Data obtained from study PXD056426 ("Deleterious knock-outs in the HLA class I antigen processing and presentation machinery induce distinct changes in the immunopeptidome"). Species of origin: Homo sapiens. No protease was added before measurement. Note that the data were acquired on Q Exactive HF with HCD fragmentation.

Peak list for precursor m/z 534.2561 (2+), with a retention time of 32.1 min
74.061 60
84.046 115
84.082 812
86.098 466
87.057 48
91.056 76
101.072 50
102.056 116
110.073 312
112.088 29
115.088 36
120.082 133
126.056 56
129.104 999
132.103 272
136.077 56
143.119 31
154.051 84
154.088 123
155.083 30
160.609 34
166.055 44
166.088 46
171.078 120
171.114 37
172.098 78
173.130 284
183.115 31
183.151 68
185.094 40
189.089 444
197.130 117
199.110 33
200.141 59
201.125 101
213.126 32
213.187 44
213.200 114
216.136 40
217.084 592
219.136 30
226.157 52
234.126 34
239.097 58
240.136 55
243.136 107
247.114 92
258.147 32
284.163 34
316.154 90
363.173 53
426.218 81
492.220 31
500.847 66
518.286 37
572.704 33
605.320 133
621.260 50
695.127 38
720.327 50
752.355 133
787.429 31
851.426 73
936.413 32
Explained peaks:
132.10	y1 +I
518.29	y4 +KEE
605.32	y5 +S
752.36	y6 +M[+15.9949]
851.43	y7 +V
426.22	y7²⁺
217.08	b2 +SE
316.15	b3 +V
936.41	b8
243.14	y2-H2O
787.43	y7-CH4SO
189.09	a2
363.17	int(M[+15.9949]SK)
492.22	int(M[+15.9949]SKE)
84.05	imm. E-H2O
84.08	imm. K-NH3
86.10	imm. L/I
102.06	imm. E
Rank 1: SEVM[+15.9949]SKEEI, 0.99
Modifications: oxidation on M4
Calculated mass: 1066.4852 Da
Precursor error: +11.6 ppm
Intensity explained: 47%
Protein: Lymphoid-specific helicase (HELLS, Q9NRZ9)
Stretches of unproven order: S1-E2, K6-E8